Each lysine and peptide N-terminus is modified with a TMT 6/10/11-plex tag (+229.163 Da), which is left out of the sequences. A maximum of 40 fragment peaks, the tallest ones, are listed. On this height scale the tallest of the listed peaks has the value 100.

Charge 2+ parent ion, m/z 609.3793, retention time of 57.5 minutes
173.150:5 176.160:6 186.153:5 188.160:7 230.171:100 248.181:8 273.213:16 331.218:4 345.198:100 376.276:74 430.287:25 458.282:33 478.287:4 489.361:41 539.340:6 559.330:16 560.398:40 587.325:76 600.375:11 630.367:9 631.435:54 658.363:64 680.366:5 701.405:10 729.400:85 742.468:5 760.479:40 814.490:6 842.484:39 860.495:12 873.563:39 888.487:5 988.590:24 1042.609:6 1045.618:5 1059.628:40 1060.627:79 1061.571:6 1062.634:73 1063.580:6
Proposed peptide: DIEAALK
Conf.: 99%
Could also be: none close
Monoisotopic mass: 1216.7433 Da
Precursor error: +0.6 ppm
Explained intensity: 73%
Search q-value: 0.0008
Organism: Drosophila melanogaster
Residues whose order the peaks leave open: none
Ions assigned:
230.171 tag ion
345.198 b1
376.276 y1
430.287 a2
458.282 b2
489.361 y2
559.330 a3
560.398 y3
587.325 b3
600.375 precursor-H2O^2
630.367 a4
631.435 y4
658.363 b4
701.405 a5
729.400 b5
742.468 y5-H2O
760.479 y5
814.490 a6
842.484 b6
873.563 y6

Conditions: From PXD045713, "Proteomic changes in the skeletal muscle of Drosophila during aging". Derived from Drosophila melanogaster. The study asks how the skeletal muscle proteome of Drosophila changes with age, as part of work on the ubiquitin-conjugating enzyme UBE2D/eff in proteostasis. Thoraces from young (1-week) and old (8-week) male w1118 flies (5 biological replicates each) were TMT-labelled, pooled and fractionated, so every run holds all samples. Peptides were produced with trypsin as the protease. Run on Orbitrap Fusion, fragmented with HCD.